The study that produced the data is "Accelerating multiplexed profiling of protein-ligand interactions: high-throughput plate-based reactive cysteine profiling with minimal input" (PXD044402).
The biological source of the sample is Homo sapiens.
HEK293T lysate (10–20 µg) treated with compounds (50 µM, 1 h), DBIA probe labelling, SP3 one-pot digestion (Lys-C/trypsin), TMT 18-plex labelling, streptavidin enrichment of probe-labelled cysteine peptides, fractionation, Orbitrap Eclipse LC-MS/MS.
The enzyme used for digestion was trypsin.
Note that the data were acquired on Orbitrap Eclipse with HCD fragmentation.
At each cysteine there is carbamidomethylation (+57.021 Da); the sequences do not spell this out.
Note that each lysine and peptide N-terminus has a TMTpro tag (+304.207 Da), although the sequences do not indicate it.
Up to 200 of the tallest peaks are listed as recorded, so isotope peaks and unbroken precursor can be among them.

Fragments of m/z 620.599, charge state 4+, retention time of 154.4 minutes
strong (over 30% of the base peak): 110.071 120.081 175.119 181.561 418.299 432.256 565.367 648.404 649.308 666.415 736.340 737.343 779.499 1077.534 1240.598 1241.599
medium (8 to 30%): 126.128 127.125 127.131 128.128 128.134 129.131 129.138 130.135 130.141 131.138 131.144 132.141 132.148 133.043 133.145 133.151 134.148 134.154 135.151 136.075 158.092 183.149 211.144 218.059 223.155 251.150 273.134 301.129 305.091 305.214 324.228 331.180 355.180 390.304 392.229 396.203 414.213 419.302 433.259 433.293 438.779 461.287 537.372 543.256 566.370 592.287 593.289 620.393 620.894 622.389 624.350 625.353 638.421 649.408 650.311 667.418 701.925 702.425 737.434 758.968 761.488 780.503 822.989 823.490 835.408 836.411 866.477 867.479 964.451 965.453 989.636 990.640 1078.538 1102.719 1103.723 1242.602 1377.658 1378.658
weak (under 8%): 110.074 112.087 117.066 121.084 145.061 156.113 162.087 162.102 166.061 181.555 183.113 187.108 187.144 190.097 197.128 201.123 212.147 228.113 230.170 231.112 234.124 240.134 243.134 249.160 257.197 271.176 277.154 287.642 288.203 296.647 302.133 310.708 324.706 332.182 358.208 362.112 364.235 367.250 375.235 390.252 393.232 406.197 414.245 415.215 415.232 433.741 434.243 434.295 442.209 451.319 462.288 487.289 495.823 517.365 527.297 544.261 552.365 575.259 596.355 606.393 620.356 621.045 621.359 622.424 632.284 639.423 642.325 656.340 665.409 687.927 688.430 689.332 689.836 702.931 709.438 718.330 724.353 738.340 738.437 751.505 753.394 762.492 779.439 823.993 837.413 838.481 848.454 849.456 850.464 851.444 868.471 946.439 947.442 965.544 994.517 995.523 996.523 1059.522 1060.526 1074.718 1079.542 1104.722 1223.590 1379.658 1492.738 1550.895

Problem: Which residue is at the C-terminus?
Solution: It is arginine (R).

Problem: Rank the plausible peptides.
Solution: LFTLPLLHYLEVSGCGSLR [very strong]

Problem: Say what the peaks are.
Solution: 110.071 (H immonium) | 112.087 (R-NH3 immonium) | 117.066 (internal-SG-CO) | 120.081 (F immonium) | 121.084 (F immonium iso1) | 126.128 (reporter) | 127.125 (reporter) | 127.131 (reporter) | 128.128 (reporter) | 128.134 (reporter) | 129.131 (reporter) | 129.138 (reporter) | 130.135 (reporter) | 130.141 (reporter) | 131.138 (reporter) | 131.144 (reporter) | 132.141 (reporter) | 132.148 (reporter) | 133.043 (C(cam) immonium) | 133.145 (reporter) | 133.151 (reporter) | 134.148 (reporter) | 134.154 (reporter) | 135.151 (reporter) | 136.075 (Y immonium) | 145.061 (internal-SG) | 158.092 (y1-NH3) | 175.119 (y1) | 183.113 (internal-SL-H2O) | 183.149 (internal-LP-CO) | 187.108 (internal-VS) | 201.123 (internal-SL) | 211.144 (internal-LP) | 212.147 (internal-LP iso1) | 218.059 (internal-GC) | 223.155 (internal-LH-CO) | 243.134 (internal-LE) | 249.160 (internal-YL-CO) | 251.150 (internal-LH) | 271.176 (y2-NH3) | 273.134 (internal-HY-CO) | 277.154 (internal-YL) | 287.642 (y5-H2O 2+) | 288.203 (y2) | 296.647 (y5 2+) | 301.129 (internal-HY) | 302.133 (internal-HY iso1) | 305.091 (internal-SGC) | 305.214 (intact tag) | 324.228 (internal-LPL) | 358.208 (y3-NH3) | 362.112 (internal-SGCG) | 364.235 (internal-LLH) | 375.235 (y3) | 390.304 (a1) | 406.197 (internal-YLE) | 414.213 (internal-LHY) | 414.245 (y4-H2O) | 415.215 (internal-LHY iso1) | 415.232 (y4-NH3) | 418.299 (b1) | 419.302 (b1 iso1) | 432.256 (y4) | 433.259 (y4 iso1) | 461.287 (internal-PLLH) | 462.288 (internal-PLLH iso1) | 527.297 (internal-LLHY) | 537.372 (a2) | 543.256 (internal-HYLE) | 544.261 (internal-HYLE iso1) | 565.367 (b2) | 566.370 (b2 iso1) | 575.259 (y5-NH3) | 592.287 (y5) | 593.289 (y5 iso1) | 624.350 (internal-PLLHY) | 625.353 (internal-PLLHY iso1) | 632.284 (y6-NH3) | 638.421 (a3) | 639.423 (a3 iso1) | 648.404 (b3-H2O) | 649.308 (y6) | 649.408 (b3-H2O iso1) | 650.311 (y6 iso1) | 666.415 (b3) | 667.418 (b3 iso1) | 689.332 (y12 2+) | 689.836 (y12 2+ iso1) | 701.925 (b9 2+) | 702.425 (b9 2+ iso1) | 702.931 (b9 2+ iso2) | 718.330 (y7-H2O) | 736.340 (y7) | 737.343 (y7 iso1) | 737.434 (internal-PLLHYL) | 738.340 (y7 iso2) | 738.437 (internal-PLLHYL iso1) | 751.505 (a4) | 761.488 (b4-H2O) | 762.492 (b4-H2O iso1) | 779.499 (b4) | 780.503 (b4 iso1) | 822.989 (b11 2+) | 823.490 (b11 2+ iso1) | 823.993 (b11 2+ iso2) | 835.408 (y8) | 836.411 (y8 iso1) | 837.413 (y8 iso2) | 946.439 (y9-H2O) | 947.442 (y9-H2O iso1) | 964.451 (y9) | 965.453 (y9 iso1) | 989.636 (b6) | 990.640 (b6 iso1) | 1059.522 (y10-H2O) | 1060.526 (y10-H2O iso1) | 1074.718 (a7) | 1077.534 (y10) | 1078.538 (y10 iso1) | 1079.542 (y10 iso2) | 1102.719 (b7) | 1103.723 (b7 iso1) | 1104.722 (b7 iso2) | 1240.598 (y11) | 1241.599 (y11 iso1) | 1242.602 (y11 iso2) | 1377.658 (y12) | 1378.658 (y12 iso1) | 1379.658 (y12 iso2)